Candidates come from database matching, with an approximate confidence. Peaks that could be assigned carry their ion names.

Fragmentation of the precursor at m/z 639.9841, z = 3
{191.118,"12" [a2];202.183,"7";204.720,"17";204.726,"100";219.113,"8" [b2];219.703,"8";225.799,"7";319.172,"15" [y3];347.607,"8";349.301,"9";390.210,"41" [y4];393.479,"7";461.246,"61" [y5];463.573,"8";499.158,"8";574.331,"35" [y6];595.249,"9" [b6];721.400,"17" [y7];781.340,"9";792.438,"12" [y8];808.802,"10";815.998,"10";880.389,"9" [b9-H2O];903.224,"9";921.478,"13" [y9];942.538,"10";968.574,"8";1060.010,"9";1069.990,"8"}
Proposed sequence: FAGGDFTTTVEAFIAASGR 99%
Mods: none; Chemical formula: C86H128N22O28; Mass error: +1.9 ppm; Cleavages seen: 9 of 18; Measured neutral mass: 1916.930 Da; Order not shown by the fragments: F1-A2, G3-F6, T7-V10, S17-R19

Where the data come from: Peptides were produced with trypsin as the protease. The data come from Q Exactive.